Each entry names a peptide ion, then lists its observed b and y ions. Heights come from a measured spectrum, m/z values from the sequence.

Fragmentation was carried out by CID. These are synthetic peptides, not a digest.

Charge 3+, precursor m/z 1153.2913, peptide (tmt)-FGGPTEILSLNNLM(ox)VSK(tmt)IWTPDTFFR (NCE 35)
1444.785(999) (b22^2+)
570.303(856) (y4)
782.383(571) (y6)
1338.745(571) (b20^2+)
1044.593(428) (b8)
1069.510(428) (y8)
1195.182(428) (b18^2+)
1288.222(428) (b19^2+)
818.425(285) (b6)
883.431(285) (y7)
931.509(285) (b7)
1138.640(285) (b17^2+)
1182.594(285) (y9)
813.946(143) (y11^2+)
1107.583(143) (y16^2+)
1541.318(143) (y25^2+)
1626.884(143) (y11)

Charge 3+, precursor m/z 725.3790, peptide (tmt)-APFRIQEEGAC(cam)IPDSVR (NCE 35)
907.459(999) (b14^2+)
744.877(699) (b11^2+)
937.465(539) (y16^2+)
801.419(480) (b12^2+)
361.219(440) (y3)
600.832(310) (b8^2+)
974.472(270) (y9)
573.299(240) (y5)
1000.509(210) (b16^2+)
686.383(180) (y6)
664.862(170) (b10^2+)
680.812(150) (y12^2+)
536.311(140) (b7^2+)
301.207(130) (b1)
629.343(120) (b9^2+)
701.430(120) (b4)
950.975(120) (b15^2+)
846.414(90) (y7)
1103.515(90) (y10)
888.939(80) (y15^2+)
942.572(80) (b6)
815.404(70) (y14^2+)
545.328(60) (b3)
814.514(50) (b5)
917.451(50) (y8)
351.218(40) (b4^2+)
616.782(40) (y11^2+)
849.945(40) (b13^2+)
274.187(30) (y2)
471.790(30) (b6^2+)
476.246(30) (y4)
1232.558(30) (y11)
287.153(20) (y5^2+)
398.260(20) (b2)
459.229(20) (y8^2+)
737.354(20) (y13^2+)
1071.615(20) (b7)
1200.657(20) (b8)
1601.831(20) (b12)
423.711(10) (y7^2+)
1257.679(10) (b9)
1328.716(10) (b10)
1473.700(10) (y13)

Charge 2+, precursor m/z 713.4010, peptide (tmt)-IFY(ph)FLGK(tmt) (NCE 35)
1083.548(999) (y6)
343.254(400) (b1)
433.297(390) (y2)
993.505(390) (b5)
693.450(330) (y4)
936.479(250) (y5)
376.276(190) (y1)
490.323(190) (b2)
546.381(190) (y3)
880.421(190) (b4)
1050.526(190) (b6)
733.352(150) (b3)
542.278(40) (y6^2+)

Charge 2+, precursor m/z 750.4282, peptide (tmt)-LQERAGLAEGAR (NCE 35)
1197.679(999) (b9)
600.355(749) (b3)
303.178(699) (y3)
663.372(609) (b11^2+)
599.343(500) (b9^2+)
1325.737(490) (b11)
673.363(410) (y7)
900.501(340) (y9)
744.400(280) (y8)
471.313(270) (b2)
627.854(250) (b10^2+)
343.254(230) (b1)
1068.636(180) (b8)
450.754(120) (y9^2+)
756.457(110) (b4)
884.515(110) (b6)
499.303(100) (b7^2+)
997.599(100) (b7)
1254.700(100) (b10)
503.257(80) (y5)
534.822(80) (b8^2+)
579.305(80) (y11^2+)
616.341(60) (y6)
827.494(60) (b5)
432.220(50) (y4)
442.761(50) (b6^2+)
1029.544(30) (y10)
1157.602(30) (y11)
515.275(20) (y10^2+)

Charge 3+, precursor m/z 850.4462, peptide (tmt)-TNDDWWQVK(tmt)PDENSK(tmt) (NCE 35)
918.473(999) (y6)
816.433(739) (b9^2+)
675.315(619) (b4)
706.393(500) (y4)
938.012(478) (y11^2+)
560.288(445) (b3)
922.473(348) (b11^2+)
638.369(250) (y7^2+)
995.525(206) (y12^2+)
1275.731(195) (y7)
376.276(174) (y1)
1274.600(163) (b8)
1175.532(152) (b7)
687.903(141) (y8^2+)
861.394(141) (b5)
1047.473(141) (b6)
577.351(130) (y3)
986.994(130) (b12^2+)
751.933(98) (y9^2+)
463.308(76) (y2)
821.420(54) (y5)
1044.015(43) (b13^2+)
1087.531(43) (b14^2+)
1110.060(43) (y14^2+)
1374.799(43) (y8)
331.218(33) (b1)
445.261(33) (b2)
459.740(22) (y6^2+)
1053.039(22) (y13^2+)
1502.858(22) (y9)
1631.858(22) (b9)
864.959(11) (b10^2+)
1688.937(11) (y10)

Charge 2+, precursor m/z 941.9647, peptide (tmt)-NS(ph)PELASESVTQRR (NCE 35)
875.469(999) (y7)
1372.718(789) (y12)
850.391(779) (b5)
746.427(549) (y6)
854.909(519) (b13^2+)
1146.623(440) (y10)
921.428(430) (b6)
686.863(400) (y12^2+)
770.362(340) (y13^2+)
737.307(320) (b4)
1033.538(320) (y9)
659.395(310) (y5)
511.211(280) (b2)
1708.810(280) (b13)
962.501(260) (y8)
1137.503(250) (b8)
344.213(220) (b1)
517.273(170) (y9^2+)
560.326(160) (y4)
1539.716(150) (y13)
459.279(130) (y3)
573.815(130) (y10^2+)
608.264(100) (b3)
638.336(90) (y11^2+)
331.220(60) (y2)
1323.603(60) (b10)
481.754(50) (y8^2+)
1224.535(50) (b9)
1008.460(40) (b7)
438.238(30) (y7^2+)
1424.651(30) (b11)
1275.665(20) (y11)
1552.709(10) (b12)

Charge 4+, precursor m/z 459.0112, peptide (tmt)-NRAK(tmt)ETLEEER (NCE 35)
304.162(999) (y2)
353.222(639) (b5^3+)
344.213(295) (b1)
175.119(279) (y1)
562.247(246) (y4)
571.351(164) (b3)
433.204(147) (y3)
776.378(131) (y6)
386.905(98) (b6^3+)
424.599(98) (b7^3+)
667.362(82) (y9^2+)
675.331(82) (y5)
250.661(65) (b2^2+)
553.642(65) (b10^3+)
700.917(65) (b8^2+)
286.179(49) (b3^2+)
338.169(49) (y5^2+)
453.214(49) (y7^2+)
529.330(49) (b5^2+)
579.853(49) (b6^2+)
765.438(49) (b9^2+)
310.208(33) (b4^3+)
497.277(33) (y10^3+)
510.628(33) (b9^3+)
631.843(33) (y8^2+)
388.693(16) (y6^2+)
500.314(16) (b2)
636.395(16) (b7^2+)

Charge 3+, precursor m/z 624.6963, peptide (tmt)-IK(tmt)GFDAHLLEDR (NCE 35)
510.318(999) (b5^2+)
849.485(619) (b11^2+)
791.971(420) (b10^2+)
853.453(330) (y7)
670.908(290) (b8^2+)
614.366(210) (b7^2+)
545.837(190) (b6^2+)
727.450(180) (b9^2+)
290.146(140) (y2)
765.417(130) (y11^2+)
645.357(90) (y5)
1019.629(90) (b5)
532.273(80) (y4)
782.416(60) (y6)
1090.666(50) (b6)
452.805(40) (b4^2+)
343.254(30) (b1)
350.760(30) (b2^2+)
968.480(30) (y8)
379.270(20) (b3^2+)
391.711(20) (y6^2+)
427.230(20) (y7^2+)
586.788(20) (y10^2+)
700.512(20) (b2)
757.534(20) (b3)
1172.569(20) (y10)
175.119(10) (y1)
419.188(10) (y3)
558.278(10) (y9^2+)
904.602(10) (b4)

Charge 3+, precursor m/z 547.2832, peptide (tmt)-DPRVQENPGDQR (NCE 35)
648.326(999) (y11^2+)
345.197(559) (b1)
669.336(549) (b10^2+)
303.178(220) (y2)
286.643(20) (y5^2+)
477.764(10) (b6^2+)

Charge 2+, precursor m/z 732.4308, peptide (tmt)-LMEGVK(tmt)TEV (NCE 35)
673.891(999) (b8^2+)
558.846(290) (b6^2+)
603.337(260) (b3)
861.524(260) (y6)
1121.607(240) (y8)
609.370(200) (b7^2+)
705.434(170) (y4)
343.254(150) (b1)
660.359(150) (b4)
990.567(150) (y7)
474.295(110) (b2)
759.427(100) (b5)
804.503(30) (y5)
431.266(10) (y6^2+)

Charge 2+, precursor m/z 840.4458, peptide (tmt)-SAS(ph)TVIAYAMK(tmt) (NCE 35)
812.454(999) (y5)
925.538(589) (y6)
1125.654(549) (y8)
741.417(410) (y4)
578.353(320) (y3)
376.276(300) (y1)
507.316(270) (y2)
868.438(270) (b6)
755.354(240) (b5)
1024.606(220) (y7)
939.475(200) (b7)
388.239(150) (b2)
1102.538(140) (b8)
1173.575(100) (b9)
1304.616(90) (b10)
317.202(80) (b1)
555.238(30) (b3)
656.285(30) (b4)
1292.652(30) (y9)
406.731(20) (y5^2+)
682.348(20) (y10^2+)
1363.689(20) (y10)
563.331(10) (y8^2+)

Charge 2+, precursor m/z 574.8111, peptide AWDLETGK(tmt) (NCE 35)
534.345(999) (y3)
433.297(789) (y2)
615.277(529) (b5)
716.325(519) (b6)
663.387(470) (y4)
376.276(370) (y1)
373.151(290) (b3)
891.498(230) (y6)
486.235(220) (b4)
776.472(170) (y5)
258.124(120) (b2)
773.346(120) (b7)
539.293(60) (y7^2+)
446.253(40) (y6^2+)
332.197(20) (y4^2+)
388.739(10) (y5^2+)